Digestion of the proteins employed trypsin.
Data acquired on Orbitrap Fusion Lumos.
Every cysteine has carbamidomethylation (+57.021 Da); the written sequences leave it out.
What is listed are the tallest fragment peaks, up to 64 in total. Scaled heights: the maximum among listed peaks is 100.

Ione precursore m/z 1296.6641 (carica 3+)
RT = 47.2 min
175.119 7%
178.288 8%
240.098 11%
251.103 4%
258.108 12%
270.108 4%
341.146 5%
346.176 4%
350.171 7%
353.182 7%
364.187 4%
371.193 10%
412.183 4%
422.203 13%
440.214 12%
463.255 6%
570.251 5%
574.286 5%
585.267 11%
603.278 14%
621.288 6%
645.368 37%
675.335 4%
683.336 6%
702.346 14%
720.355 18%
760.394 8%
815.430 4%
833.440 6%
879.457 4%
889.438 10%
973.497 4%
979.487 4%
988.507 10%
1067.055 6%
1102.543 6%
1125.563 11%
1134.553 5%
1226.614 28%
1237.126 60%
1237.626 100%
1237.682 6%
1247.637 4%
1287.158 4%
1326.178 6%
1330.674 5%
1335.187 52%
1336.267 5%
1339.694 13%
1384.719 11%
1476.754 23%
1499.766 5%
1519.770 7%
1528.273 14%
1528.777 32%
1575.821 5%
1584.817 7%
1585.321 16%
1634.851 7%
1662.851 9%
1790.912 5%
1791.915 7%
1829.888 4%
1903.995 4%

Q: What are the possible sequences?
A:
1) EQLSYVIGTEVPVPGGEASAIQSVHITHVEDAANTLR	firm

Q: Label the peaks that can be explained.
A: 175.12 [y1], 240.10 [b2-H2O], 251.10 [internal SY], 258.11 [b2], 341.15 [internal PGGE], 346.18 [internal LSY-H2O], 350.17 [internal SYV], 353.18 [b3-H2O], 364.19 [internal LSY], 371.19 [b3], 412.18 [internal PGGEA], 440.21 [b4-H2O], 463.26 [internal LSYV], 603.28 [b5-H2O], 621.29 [b5], 645.37 [y6], 702.35 [b6-H2O], 720.36 [b6], 760.39 [y7], 815.43 [b7-H2O], 833.44 [b7], 889.44 [y8], 973.50 [b9-H2O], 988.51 [y9], 1067.06 [y20++], 1102.54 [b10-H2O], 1125.56 [y10], 1226.61 [y11], 1237.13 [y24++], 1237.63 [y24++ 13C], 1326.18 [y26-H2O++], 1335.19 [y26++], 1339.69 [y12], 1384.72 [y27++], 1476.75 [y13], 1499.77 [y29++], 1519.77 [y30-NH3++], 1528.27 [y30++], 1528.78 [y30++ 13C], 1575.82 [y14], 1584.82 [y31++], 1585.32 [y31++ 13C], 1662.85 [y15], 1790.91 [y16], 1791.92 [y16 13C], 1904.00 [y17]

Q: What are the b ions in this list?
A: b2, b3, b5, b6 and b7.

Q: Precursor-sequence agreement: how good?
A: The theoretical value, m/z 1296.6640, yields a relative error of +0.1 ppm.

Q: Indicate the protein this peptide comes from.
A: D-tagatose-1,6-bisphosphate aldolase subunit GatZ (gatZ, Q8X7H4), residues 162 to 198.